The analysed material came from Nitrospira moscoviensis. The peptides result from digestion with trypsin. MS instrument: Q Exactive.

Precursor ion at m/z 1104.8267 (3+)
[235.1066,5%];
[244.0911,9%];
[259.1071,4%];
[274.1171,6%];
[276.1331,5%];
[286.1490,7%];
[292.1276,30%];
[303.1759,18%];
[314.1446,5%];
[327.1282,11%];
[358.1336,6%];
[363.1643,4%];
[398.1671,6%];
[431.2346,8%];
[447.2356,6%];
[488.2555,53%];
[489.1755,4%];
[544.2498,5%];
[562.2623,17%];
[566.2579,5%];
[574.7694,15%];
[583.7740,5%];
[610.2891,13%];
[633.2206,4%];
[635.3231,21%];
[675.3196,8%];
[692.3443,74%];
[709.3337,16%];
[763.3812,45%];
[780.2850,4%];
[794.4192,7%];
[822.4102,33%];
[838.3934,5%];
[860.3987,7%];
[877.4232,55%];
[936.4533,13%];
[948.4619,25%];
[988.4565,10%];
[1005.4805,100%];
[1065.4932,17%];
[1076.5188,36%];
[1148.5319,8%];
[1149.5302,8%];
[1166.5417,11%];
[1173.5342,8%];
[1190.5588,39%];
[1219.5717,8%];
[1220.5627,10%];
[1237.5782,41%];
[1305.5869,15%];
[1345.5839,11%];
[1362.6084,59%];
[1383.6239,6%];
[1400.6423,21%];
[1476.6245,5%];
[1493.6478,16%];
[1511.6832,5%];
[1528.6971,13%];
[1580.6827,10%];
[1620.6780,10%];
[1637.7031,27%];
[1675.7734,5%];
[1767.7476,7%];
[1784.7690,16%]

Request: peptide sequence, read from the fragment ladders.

Given a precursor m/z of 1104.8267 and a charge of 3+, the neutral mass equals 3311.458 Da.

The y series is read from the C-terminus and starts from water plus a proton (19.018):
y2 303.1759: +284.1581 = a gap that may be Q + R (this step gives no order)
y3 431.2346: +128.0587 = Q
y4 488.2555: +57.0209 = G
y5 635.3231: +147.0676 = F
y6 692.3443: +57.0212 = G
y7 763.3812: +71.0369 = A
y8 877.4232: +114.0420 = N
y9 948.4619: +71.0387 = A
y10 1005.4805: +57.0186 = G
y11 1076.5188: +71.0383 = A
y12 1190.5588: +114.0400 = N
y13 1305.5869: +115.0281 = D
y14 1362.6084: +57.0215 = G
y15 1493.6478: +131.0394 = M
y16 1580.6827: +87.0349 = S
y17 1637.7031: +57.0204 = G
y18 1784.7690: +147.0659 = F
What is left from the last y ion to MH+: 1527.70 = residues not identified by this step

b series read N-terminus first; origin at a proton (1.007):
b ion 447.2356: +446.2283 = residues not identified by this step
b ion 562.2623: +115.0267 = D
b ion 709.3337: +147.0714 = F
b ion 822.4102: +113.0765 = L/I
b ion 936.4533: +114.0431 = N
b ion 1065.4932: +129.0399 = E
b ion 1166.5417: +101.0485 = T
b ion 1237.5782: +71.0365 = A
b ion 1400.6423: +163.0641 = Y
b ion 1528.6971: +128.0548 = Q
b ion 1675.7734: +147.0763 = F

Together the steps give <446.2283>DFLNETAYQFGSMGDNAGANAGFGQ<284.1581>, with each open stretch written as its mass. Mass does not tell L from I, so L stands for either.

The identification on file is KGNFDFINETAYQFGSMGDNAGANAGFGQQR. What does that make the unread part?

Gap 446.2283 -> KGNF (446.228)
Gap 284.1581 -> QR (284.160)
Total: 3311.469 Da calculated, 3311.458 Da from the precursor.

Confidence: 0.99
Assigned peaks:
235.11 internal AY
244.09 internal NE
276.13 internal QF
286.15 y2-NH3
292.13 internal YQ
303.18 y2
314.14 internal GQQ
358.13 internal GDNA
363.16 internal AYQ
431.23 y3
447.24 b4
488.26 y4
544.25 b5-H2O
562.26 b5
574.77 b10-H2O^2
583.77 b10^2
610.29 b11-H2O^2
635.32 y5
675.32 y6-NH3
692.34 y6
709.33 b6
763.38 y7
794.42 a7
822.41 b7
838.39 b14^2
860.40 y8-NH3
877.42 y8
936.45 b8
948.46 y9
988.46 y10-NH3
1005.48 y10
1065.49 b9
1076.52 y11
1148.53 b10-H2O
1149.53 b10-H2O iso1
1166.54 b10
1173.53 y12-NH3
1190.56 y12
1219.57 b11-H2O
1220.56 b11-NH3
1237.58 b11
1305.59 y13
1345.58 y14-NH3
1362.61 y14
1383.62 b12-NH3
1400.64 b12
1476.62 y15-NH3
1493.65 y15
1511.68 b13-NH3
1528.70 b13
1580.68 y16
1620.68 y17-NH3
1637.70 y17
1675.77 b14
1767.75 y18-NH3
1784.77 y18